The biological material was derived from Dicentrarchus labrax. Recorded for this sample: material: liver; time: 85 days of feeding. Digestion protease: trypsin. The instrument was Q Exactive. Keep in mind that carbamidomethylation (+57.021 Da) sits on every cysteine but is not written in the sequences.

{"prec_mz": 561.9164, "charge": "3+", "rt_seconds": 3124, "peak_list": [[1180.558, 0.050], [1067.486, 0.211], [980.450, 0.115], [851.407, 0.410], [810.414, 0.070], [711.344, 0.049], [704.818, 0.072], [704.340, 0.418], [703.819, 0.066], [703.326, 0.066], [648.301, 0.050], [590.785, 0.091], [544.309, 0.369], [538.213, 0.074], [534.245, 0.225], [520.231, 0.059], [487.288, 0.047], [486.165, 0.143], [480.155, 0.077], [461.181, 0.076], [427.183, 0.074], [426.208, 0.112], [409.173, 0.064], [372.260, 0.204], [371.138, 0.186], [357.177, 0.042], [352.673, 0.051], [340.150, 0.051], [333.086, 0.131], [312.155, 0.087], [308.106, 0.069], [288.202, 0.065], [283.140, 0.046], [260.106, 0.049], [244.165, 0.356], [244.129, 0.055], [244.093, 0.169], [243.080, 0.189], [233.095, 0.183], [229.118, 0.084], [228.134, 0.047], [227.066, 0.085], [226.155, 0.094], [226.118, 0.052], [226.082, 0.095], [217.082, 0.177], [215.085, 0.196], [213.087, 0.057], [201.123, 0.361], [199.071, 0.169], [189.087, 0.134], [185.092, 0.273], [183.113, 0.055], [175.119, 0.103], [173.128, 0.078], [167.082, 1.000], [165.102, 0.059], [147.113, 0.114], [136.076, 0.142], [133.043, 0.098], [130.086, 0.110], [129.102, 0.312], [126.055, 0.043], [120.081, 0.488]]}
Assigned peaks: y1 = 147.113; y2 = 244.165; y3 = 372.260; y4 = 487.288; y5 = 544.309; y6 = 704.340; y6 2+ = 352.673; y7 = 851.407; y7 2+ = 426.208; y8 = 980.450; y9 = 1067.486; y9 2+ = 534.245; y10 = 1180.558; y10 2+ = 590.785; y11 2+ = 648.301; y1-H2O = 129.102; y1-NH3 = 130.086; y2-H2O = 226.155; y12-H2O 2+ = 703.326; y12-NH3 2+ = 703.819; b2-H2O = 243.080; b3-H2O = 371.138; b4-H2O = 486.165; a2 = 233.095; internal-LS-CO = 173.128; internal-LS-H2O = 183.113; internal-SE-CO = 189.087; internal-SE-H2O = 199.071; internal-LS = 201.123; internal-SE = 217.082; internal-DL = 229.118; internal-QD = 244.093; internal-DK = 244.129; internal-MQ = 260.106; internal-FC = 308.106; internal-CGD = 333.086; internal-QDL = 357.177; internal-CGDK = 461.181; internal-FCGD = 480.155; imm. F = 120.081; imm. C(cam) = 133.043
Plausible peptides: {"EMQDLSEFCGDKPK": "near certain, 99%"}
Mods: only the fixed ones
Error: -0.4 ppm
Explained intensity: 69%
Bond coverage: 11 of 13
Source protein: PAT complex subunit CCDC47 (ccdc47, A0A8C4EVU1)
Protein positions: 304-317
Organism: Dicentrarchus labrax
Observed mass: 1682.727 Da